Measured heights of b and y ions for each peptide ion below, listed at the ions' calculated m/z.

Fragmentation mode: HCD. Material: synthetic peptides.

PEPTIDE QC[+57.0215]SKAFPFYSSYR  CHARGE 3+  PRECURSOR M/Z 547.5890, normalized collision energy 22
175.119(0.06) y1
289.096(0.05) b2
338.158(0.25) y5(2+)
361.668(0.08) b6(2+)
410.195(0.07) b7(2+)
425.214(0.16) y3
460.219(0.96) y7(2+)
483.729(0.21) b8(2+)
512.246(0.86) y4
533.753(0.08) y8(2+)
565.260(0.13) b9(2+)
633.319(0.04) y10(2+)
675.310(1.00) y5
676.835(0.23) y11(2+)
722.329(0.19) b6
756.851(0.11) y12(2+)
822.378(0.30) y6
919.431(0.25) y7
966.450(0.06) b8

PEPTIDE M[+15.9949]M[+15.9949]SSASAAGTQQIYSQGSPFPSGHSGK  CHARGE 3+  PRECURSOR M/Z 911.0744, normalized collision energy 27
204.134(0.12) y2
291.166(0.15) y3
295.078(0.60) b2
382.110(0.16) b3
457.230(0.17) y9(2+)
485.247(0.12) y5
540.179(0.13) b5
572.279(0.07) y6
627.211(0.10) b6
636.802(0.12) y13(2+)
669.331(0.99) y7
698.248(0.19) b7
769.286(0.21) b8
774.876(0.13) y15(2+)
826.307(0.10) b9
913.453(1.00) y9
927.355(0.10) b10
981.969(0.19) y19(2+)
1000.485(0.23) y10
1017.487(0.23) y20(2+)
1053.006(0.24) y21(2+)
1055.413(0.10) b11
1057.506(0.72) y11
1096.522(0.42) y22(2+)
1132.041(0.21) y23(2+)
1175.557(0.31) y24(2+)
1183.472(0.17) b12
1185.565(0.10) y12
1219.073(0.68) y25(2+)
1272.597(0.67) y13
1296.556(0.11) b13
1435.660(0.64) y14
1548.744(0.11) y15

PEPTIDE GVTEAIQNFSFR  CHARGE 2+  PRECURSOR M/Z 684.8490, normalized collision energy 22
157.097(0.11) b2
175.119(0.10) y1
258.145(0.15) b3
322.187(0.16) y2
387.187(0.13) b4
399.698(0.02) y6(2+)
409.219(0.33) y3
456.240(0.01) y7(2+)
458.225(0.45) b5
491.759(0.04) y8(2+)
556.280(0.32) y9(2+)
556.288(0.32) y4
571.309(0.32) b6
606.804(0.60) y10(2+)
656.338(0.08) y11(2+)
670.331(0.56) y5
699.367(0.12) b7
798.389(1.00) y6
813.410(0.06) b8
911.473(0.71) y7
960.479(0.10) b9
982.510(0.52) y8
1047.510(0.04) b10
1111.553(0.18) y9
1194.579(0.03) b11
1212.601(0.13) y10

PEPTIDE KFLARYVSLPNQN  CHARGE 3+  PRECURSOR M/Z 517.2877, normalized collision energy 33
133.061(0.29) y1
261.119(0.04) y2
276.171(0.10) b2
389.255(0.02) b3
390.232(0.02) b6(2+)
439.766(0.08) b7(2+)
460.292(0.02) b4
472.215(0.02) y4
483.282(0.27) b8(2+)
539.824(1.00) b9(2+)
588.350(0.13) b10(2+)
616.393(0.01) b5
645.372(0.17) b11(2+)
709.401(0.02) b12(2+)
779.456(0.01) b6
878.525(0.03) b7
965.557(0.06) b8
1078.641(0.12) b9
1289.736(0.01) b11